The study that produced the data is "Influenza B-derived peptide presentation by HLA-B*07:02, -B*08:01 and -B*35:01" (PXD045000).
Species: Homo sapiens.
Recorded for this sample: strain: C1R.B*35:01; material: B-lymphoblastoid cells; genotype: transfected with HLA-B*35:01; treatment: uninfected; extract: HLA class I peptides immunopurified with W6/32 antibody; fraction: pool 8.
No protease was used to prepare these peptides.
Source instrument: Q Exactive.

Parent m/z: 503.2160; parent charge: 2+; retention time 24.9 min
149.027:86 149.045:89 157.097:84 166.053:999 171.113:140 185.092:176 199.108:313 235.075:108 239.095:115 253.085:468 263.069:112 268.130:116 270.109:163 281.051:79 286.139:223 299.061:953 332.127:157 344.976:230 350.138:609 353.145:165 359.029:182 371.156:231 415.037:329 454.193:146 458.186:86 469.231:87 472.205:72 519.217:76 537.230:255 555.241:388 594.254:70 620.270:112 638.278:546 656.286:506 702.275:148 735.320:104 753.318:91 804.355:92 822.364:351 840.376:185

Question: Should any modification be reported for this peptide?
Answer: Yes. What should be reported: oxidation on M10.

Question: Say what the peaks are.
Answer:
166.053: y1+
253.085: y2+
350.138: y3+
199.108: b2+
286.139: b3+
555.241: b6+
656.286: b7+
840.376: b9+
235.075: y2-H2O+
332.127: y3-H2O+
702.275: y7-H2O+
268.130: b3-H2O+
537.230: b6-H2O+
638.278: b7-H2O+
822.364: b9-H2O+
171.113: a2+
157.097: PS-CO internal
185.092: PS internal
270.109: PGD internal
371.156: PGDT internal
454.193: PSPGD internal

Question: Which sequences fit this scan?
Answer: TPSPGDTPSM(ox) 98%

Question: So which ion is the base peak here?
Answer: You are looking at y1+ at m/z 166.053, which corresponds to the last residue (M), charge 1+.